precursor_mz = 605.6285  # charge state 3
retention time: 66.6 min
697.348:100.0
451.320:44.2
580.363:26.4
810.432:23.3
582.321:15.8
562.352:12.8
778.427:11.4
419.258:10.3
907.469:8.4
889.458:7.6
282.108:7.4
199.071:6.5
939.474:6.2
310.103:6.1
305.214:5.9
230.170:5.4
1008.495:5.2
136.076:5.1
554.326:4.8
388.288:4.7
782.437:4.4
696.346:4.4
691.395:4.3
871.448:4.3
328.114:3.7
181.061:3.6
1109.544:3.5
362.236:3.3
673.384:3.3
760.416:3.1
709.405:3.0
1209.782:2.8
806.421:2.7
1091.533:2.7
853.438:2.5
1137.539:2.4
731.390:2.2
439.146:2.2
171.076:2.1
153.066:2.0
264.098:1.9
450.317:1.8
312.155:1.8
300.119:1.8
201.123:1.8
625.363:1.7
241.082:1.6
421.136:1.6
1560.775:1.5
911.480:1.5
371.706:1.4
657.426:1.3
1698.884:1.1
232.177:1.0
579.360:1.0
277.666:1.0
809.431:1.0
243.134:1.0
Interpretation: [+304.2071]-GGYDLES[+79.9663]EEK[+304.2071]
ID confidence: 99%
Modifications: a TMTpro tag on the N-terminus, phosphorylation on S7 and a TMTpro tag on K10
Elemental formula: C63[13C]14H122N13[15N]4O30P
Monoisotopic mass: 1813.8632 Da
Precursor error: +0.2 ppm
Bond coverage: 9 of 9
Protein: Proheparin-binding EGF-like growth factor (Hbegf, Q06186)
Order not shown by the fragments: none
Peak identities: 136.08 immonium Y | 243.13 internal-LE | 305.21 intact tag | 362.24 b1 | 419.26 b2 | 451.32 y1 | 554.33 a3 | 562.35 y2-H2O | 580.36 y2 | 582.32 b3 | 691.40 y3-H2O | 697.35 b4 | 709.41 y3 | 778.43 y4-H3PO4 | 782.44 a5 | 810.43 b5 | 907.47 y5-H3PO4 | 911.48 a6 | 939.47 b6 | 1008.50 b7-H3PO4 | 1137.54 b8-H3PO4

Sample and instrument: organism=Mus musculus. Conditions of this sample: material: chondrocytes; extract: phosphopeptide enriched (Fe-NTA); fraction: 10. The digestion used trypsin. For these measurements the instrument was Orbitrap Fusion Lumos.